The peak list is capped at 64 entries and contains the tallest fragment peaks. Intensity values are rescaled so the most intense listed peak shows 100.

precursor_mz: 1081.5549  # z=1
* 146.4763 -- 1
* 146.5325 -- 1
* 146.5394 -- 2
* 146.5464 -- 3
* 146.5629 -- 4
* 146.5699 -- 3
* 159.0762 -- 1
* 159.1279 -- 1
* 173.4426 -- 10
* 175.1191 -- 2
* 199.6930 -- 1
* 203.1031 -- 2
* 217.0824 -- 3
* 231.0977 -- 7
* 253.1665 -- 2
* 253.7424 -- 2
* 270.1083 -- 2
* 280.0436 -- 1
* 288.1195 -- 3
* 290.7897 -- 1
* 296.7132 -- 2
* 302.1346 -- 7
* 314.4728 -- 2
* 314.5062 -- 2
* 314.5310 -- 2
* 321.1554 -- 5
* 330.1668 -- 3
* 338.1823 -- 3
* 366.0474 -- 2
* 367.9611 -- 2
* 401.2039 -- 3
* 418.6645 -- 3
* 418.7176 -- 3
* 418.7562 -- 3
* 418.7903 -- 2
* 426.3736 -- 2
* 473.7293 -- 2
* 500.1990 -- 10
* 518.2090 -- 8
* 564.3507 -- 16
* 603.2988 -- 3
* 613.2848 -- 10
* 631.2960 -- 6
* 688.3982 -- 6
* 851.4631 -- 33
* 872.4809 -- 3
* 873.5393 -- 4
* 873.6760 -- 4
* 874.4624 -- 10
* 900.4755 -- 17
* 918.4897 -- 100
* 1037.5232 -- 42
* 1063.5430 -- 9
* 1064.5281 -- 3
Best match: TEASELLRY
Confidence: almost certain
Molecular formula: C47H76N12O17; Precursor error: +2.3 ppm; Cleavages seen: 6 of 8; From protein: Protein unc-13 homolog D (UNC13D, Q70J99); Species: Homo sapiens; Measured neutral mass: 1080.548 Da
Peak annotations:
203.1031	a2
231.0977	b2
270.1083	EAS-H2O internal
288.1195	EAS internal
302.1346	b3
330.1668	SEL internal
338.1823	y2
401.2039	ASEL internal
500.1990	b5-H2O
518.2090	b5
564.3507	y4
603.2988	a6
613.2848	b6-H2O
631.2960	b6
851.4631	y7
872.4809	a8
900.4755	b8
1063.5430	precursor-H2O
1064.5281	precursor-NH3

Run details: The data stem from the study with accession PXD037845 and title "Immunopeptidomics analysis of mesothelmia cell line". Species of origin: Homo sapiens. The peptides under study were measured in the absence of a protease digestion step. Instrument | Orbitrap Fusion.